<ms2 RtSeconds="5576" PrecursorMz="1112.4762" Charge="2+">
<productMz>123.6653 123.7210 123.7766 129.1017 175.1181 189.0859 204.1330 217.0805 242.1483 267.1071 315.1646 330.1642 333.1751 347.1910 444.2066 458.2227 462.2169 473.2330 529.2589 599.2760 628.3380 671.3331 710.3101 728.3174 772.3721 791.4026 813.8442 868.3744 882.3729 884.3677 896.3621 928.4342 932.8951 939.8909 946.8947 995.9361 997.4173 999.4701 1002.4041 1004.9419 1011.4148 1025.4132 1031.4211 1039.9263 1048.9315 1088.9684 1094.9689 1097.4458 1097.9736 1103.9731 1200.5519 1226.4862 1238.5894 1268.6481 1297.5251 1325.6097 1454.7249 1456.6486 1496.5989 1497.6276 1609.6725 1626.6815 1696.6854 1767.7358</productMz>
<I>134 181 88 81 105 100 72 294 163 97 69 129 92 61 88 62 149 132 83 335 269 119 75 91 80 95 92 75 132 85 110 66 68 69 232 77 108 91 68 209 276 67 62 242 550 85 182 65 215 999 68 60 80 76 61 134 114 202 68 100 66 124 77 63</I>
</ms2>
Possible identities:
- SELQASLEEAEASLEHEEGK with a calcium ion in place of two protons (+37.947 Da); the site is not settled - strong
Measured neutral mass: 2222.938 Da
Ions assigned:
204.1330,y2
333.1751,y3
462.2169,y4
599.2760,y5
728.3174,y6
928.4342,y8
999.4701,y9
217.0805,b2
330.1642,b3
458.2227,b4
529.2589,b5
896.3621,b8
1025.4132,b9
129.1017,y1-H2O
315.1646,y3-H2O
444.2066,y4-H2O
710.3101,y6-H2O
1002.4041,b18-NH3 2+
189.0859,a2

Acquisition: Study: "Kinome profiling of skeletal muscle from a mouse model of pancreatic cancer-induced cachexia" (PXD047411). Species sampled: Mus musculus. Sample details: strain: C57BL/6J; material: quadriceps muscle; extract: multiplexed kinase inhibitor bead enrichment. The sample was digested using trypsin. Instrument used: Q Exactive HF. Fragmentation used: HCD.